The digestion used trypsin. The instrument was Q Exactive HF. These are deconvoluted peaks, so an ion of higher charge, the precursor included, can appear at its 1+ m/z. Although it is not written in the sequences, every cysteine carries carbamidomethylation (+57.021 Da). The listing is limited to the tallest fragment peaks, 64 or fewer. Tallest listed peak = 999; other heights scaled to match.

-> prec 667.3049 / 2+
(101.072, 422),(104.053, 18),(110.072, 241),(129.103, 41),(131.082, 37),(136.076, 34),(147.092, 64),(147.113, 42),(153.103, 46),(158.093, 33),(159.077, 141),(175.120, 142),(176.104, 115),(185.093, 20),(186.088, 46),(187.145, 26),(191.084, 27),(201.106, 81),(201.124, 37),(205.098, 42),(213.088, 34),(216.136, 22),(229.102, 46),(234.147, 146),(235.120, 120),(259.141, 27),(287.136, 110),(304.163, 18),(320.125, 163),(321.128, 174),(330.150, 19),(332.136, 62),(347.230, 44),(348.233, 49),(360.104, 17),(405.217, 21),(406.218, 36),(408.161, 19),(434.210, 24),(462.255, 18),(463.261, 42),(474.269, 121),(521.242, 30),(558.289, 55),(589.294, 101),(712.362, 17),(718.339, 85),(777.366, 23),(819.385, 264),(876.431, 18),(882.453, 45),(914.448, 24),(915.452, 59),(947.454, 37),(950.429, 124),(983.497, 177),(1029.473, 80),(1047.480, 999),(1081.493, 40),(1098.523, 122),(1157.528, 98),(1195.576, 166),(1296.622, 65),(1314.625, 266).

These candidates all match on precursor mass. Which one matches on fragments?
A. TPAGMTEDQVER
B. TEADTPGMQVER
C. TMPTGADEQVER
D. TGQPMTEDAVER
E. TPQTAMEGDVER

Select D (TGQPMTEDAVER). The b and y ion matches total 2 for A, 2 for B, 3 for C, 10 for D and 2 for E.

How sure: almost certain, 99%
Annotation: [(101.072, "immonium Q"), (104.053, "immonium M"), (131.082, "a2"), (158.093, "y1-NH3"), (159.077, "b2"), (175.120, "y1"), (186.088, "int GQ"), (201.106, "int PM-CO"), (229.102, "int PM"), (259.141, "a3"), (287.136, "b3"), (304.163, "y2"), (330.150, "int PMT"), (474.269, "y4"), (589.294, "y5"), (718.339, "y6"), (819.385, "y7"), (950.429, "y8"), (1029.473, "y9-H2O"), (1047.480, "y9"), (1157.528, "y10-H2O")]